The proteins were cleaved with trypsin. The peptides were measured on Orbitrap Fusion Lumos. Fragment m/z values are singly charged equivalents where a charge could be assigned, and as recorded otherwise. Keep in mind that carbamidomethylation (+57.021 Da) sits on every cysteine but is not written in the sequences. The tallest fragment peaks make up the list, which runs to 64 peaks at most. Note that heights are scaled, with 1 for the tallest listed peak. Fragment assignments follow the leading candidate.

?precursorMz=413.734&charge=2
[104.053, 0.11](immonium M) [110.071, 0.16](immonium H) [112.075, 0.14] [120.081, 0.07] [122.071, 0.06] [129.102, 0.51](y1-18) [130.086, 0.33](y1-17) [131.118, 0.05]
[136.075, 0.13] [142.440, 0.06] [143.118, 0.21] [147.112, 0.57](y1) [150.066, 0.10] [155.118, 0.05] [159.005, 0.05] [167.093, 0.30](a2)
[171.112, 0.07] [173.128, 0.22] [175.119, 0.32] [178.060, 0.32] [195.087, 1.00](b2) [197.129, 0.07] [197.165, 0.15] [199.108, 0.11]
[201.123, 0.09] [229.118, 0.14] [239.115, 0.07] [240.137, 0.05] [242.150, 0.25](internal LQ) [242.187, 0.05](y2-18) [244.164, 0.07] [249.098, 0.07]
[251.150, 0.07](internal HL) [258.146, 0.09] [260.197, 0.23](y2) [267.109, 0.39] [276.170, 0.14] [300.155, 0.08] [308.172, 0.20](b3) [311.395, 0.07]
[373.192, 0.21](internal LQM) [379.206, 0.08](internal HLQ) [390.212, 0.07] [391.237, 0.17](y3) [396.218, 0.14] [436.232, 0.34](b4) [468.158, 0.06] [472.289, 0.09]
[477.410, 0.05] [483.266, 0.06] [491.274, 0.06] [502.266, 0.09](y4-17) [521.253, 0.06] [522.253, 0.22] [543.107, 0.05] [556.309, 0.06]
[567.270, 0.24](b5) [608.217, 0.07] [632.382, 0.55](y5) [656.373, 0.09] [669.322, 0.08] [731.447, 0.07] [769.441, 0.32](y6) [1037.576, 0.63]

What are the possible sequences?
GHLQMLK
Certainty: 99%
Competing matches: nothing close